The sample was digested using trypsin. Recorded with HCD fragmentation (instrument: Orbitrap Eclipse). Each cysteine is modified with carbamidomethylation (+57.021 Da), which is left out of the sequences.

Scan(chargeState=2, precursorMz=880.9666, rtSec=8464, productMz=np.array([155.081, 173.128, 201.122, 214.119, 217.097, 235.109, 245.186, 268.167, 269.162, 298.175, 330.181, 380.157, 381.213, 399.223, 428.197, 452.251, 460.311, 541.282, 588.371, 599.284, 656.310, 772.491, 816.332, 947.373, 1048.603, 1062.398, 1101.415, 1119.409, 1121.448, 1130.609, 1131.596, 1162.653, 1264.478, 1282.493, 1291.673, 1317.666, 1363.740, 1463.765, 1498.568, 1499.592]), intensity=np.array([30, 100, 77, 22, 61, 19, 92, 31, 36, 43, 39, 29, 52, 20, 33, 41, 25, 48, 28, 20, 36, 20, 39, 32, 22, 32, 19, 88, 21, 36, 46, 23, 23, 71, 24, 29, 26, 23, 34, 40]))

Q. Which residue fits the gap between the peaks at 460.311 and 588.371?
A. The difference is 128.060, which corresponds to glutamine (Q), residue mass 128.059.

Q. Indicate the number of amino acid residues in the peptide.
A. Its length is 16 residues.

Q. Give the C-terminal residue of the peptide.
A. Lysine, K.

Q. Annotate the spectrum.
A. 460.311 [y4+], 588.371 [y5+], 772.491 [y7+], 1048.603 [y9+], 1162.653 [y10+], 1463.765 [y13+], 298.175 [b3+], 399.223 [b4+], 381.213 [b4-H2O+], 452.251 [b5-H2O+]

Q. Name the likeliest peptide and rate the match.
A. [Acetyl]-AALTAENFEALQSLLK, fairly high, 90%

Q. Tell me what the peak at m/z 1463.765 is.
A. The peak at m/z 1463.765 comes from y13+, that is, the last 13 residues (TAENFEALQSLLK), charge 1+.